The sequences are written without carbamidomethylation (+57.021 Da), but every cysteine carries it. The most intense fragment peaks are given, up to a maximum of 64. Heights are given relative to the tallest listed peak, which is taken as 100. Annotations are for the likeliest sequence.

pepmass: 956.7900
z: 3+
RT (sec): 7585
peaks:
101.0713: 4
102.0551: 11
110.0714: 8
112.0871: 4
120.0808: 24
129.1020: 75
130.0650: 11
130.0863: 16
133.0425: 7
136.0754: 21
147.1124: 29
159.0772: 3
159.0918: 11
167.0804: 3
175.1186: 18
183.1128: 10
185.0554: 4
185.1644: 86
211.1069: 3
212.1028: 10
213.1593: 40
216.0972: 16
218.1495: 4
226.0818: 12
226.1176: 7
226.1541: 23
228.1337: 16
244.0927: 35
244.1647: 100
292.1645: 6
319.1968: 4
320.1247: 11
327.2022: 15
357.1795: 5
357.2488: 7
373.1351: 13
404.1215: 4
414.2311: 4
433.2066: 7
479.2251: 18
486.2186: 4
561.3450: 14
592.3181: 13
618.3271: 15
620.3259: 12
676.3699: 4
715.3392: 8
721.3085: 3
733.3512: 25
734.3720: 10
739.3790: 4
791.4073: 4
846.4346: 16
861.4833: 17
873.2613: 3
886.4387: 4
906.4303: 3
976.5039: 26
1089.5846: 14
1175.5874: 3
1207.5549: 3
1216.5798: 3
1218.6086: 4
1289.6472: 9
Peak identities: 101.0713 -> Imm-Q | 102.0551 -> Imm-E | 120.0808 -> Imm-F | 129.1020 -> y1-H2O | 130.0863 -> y1-NH3 | 133.0425 -> Imm-C(cam) | 136.0754 -> Imm-Y | 147.1124 -> y1 | 159.0918 -> Imm-W | 185.1644 -> a2 | 213.1593 -> b2 | 216.0972 -> NE-CO internal | 226.0818 -> NE-H2O internal | 226.1541 -> y2-H2O | 228.1337 -> LN internal | 244.0927 -> NE internal | 244.1647 -> y2 | 292.1645 -> YK internal | 320.1247 -> DGF internal | 327.2022 -> b3 | 357.2488 -> y3 | 373.1351 -> NEE internal | 404.1215 -> CDQ internal | 414.2311 -> LN(deam)GK internal | 433.2066 -> DGFI internal | 486.2186 -> LNEE internal | 561.3450 -> y5 | 676.3699 -> y6 | 861.4833 -> y8 | 976.5039 -> y9 | 1089.5846 -> y10
Leading candidate: VLNEECDQNWYKAELN(deam)GKDGFIPK
ID confidence: 0.90
Runners-up: n/a
Elemental formula: C127H190N32O42S
Explained intensity: 72%
Bond coverage: 10 of 23
Stretches of unproven order: V1-L2, E4-E14, G17-K18, G20-F21

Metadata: The analysed material came from Homo sapiens. Sample conditions: material: peripheral blood mononuclear cells; treatment: untreated control; extract: cytoplasmic proteins; method: LC-MS/MS, Q Exactive. Cleavage enzyme: trypsin. Fragmentation: HCD.